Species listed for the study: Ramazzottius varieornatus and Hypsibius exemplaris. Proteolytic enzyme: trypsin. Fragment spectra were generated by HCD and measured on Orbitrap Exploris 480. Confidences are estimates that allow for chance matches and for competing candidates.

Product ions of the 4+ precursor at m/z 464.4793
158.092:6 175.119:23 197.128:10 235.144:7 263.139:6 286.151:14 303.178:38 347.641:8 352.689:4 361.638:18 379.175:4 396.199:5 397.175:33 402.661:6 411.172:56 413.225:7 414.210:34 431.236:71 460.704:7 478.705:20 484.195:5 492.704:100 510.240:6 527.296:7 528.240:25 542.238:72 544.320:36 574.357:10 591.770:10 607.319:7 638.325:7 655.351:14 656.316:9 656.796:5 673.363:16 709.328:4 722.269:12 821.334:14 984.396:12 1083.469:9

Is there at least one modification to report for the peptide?
Yes, list oxidation on M5.

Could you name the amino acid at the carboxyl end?
Arginine, i.e. R.

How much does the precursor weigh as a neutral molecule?
(m/z − 1.00728) × 4 = 1853.888 Da.

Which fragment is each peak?
492.704,b8++
542.238,b9++
431.236,y3
411.172,b7++
303.178,y2
544.320,y4
414.210,y3-NH3
175.119,y1
361.638,b6++
673.363,y5
821.334,b7
286.151,y2-NH3
655.351,y5-H2O
722.269,b6
984.396,b8
591.770,b10++
1083.469,b9
413.225,y3-H2O
235.144,int VY-CO
527.296,y4-NH3
402.661,b7-NH3++
158.092,a2
263.139,int VY
484.195,b8-NH3++

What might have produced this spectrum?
{"ANHDM[Oxidation]HVYVVELQQR": "99%"}

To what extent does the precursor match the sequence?
The m/z calculates to 464.4783, so the error is +2.1 ppm.

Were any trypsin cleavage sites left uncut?
Count: 0.

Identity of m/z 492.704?
m/z 492.704 = b8++; the first 8 residues (ANHDMHVY), charge 2+.

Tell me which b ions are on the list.
b6, b7, b8, b9 and b10.